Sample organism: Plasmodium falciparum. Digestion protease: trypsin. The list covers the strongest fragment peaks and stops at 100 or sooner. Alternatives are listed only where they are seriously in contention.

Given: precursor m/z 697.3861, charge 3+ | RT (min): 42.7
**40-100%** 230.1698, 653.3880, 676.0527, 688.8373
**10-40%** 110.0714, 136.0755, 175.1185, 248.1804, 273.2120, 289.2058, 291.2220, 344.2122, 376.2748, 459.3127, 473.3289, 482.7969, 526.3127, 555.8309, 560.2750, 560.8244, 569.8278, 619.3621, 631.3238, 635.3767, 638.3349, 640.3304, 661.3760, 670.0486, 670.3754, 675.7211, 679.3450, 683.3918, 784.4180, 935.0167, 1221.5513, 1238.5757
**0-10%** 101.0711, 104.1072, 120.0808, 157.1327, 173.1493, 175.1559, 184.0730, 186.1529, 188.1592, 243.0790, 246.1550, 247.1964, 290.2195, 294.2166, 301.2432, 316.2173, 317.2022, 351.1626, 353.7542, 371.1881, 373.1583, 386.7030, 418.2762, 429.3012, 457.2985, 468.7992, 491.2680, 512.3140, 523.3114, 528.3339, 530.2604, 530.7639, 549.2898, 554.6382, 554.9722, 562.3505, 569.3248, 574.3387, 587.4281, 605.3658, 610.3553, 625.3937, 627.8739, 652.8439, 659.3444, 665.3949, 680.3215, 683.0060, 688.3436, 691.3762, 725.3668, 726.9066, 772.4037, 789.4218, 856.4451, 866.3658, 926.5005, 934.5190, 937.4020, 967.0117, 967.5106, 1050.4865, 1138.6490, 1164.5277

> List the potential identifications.
[TMT6plex]-K[TMT6plex]FTESSVQSDM[Oxidation]K[TMT6plex]
Estimated probability: 99%
Other possibilities: none found

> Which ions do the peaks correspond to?
376.2748 y1, 523.3114 y2, 638.3349 y3, 725.3668 y4, 587.4281 b1, 294.2166 b1++, 418.2762 b3++, 482.7969 b4++, 526.3127 b5++, 1138.6490 b6, 569.8278 b6++, 619.3621 b7++, 683.3918 b8++, 726.9066 b9++, 784.4180 b10++, 459.3127 y2-CH4SO, 574.3387 y3-CH4SO, 1238.5757 y9-NH3, 560.8244 b6-H2O++, 610.3553 b7-H2O++, 676.0527 p-CH4SO+++, 691.3762 p-H2O+++, 101.0711 immonium Q, 120.0808 immonium F, 230.1698 tag ion

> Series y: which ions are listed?
y1, y2, y3 and y4.

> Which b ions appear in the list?
b1, b3, b4, b5, b6, b7, b8, b9 and b10.

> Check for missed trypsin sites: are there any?
1, namely after K1.

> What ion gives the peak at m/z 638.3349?
The peak at m/z 638.3349 is the ion y3, which here means the last 3 residues (DMK), charge 1+.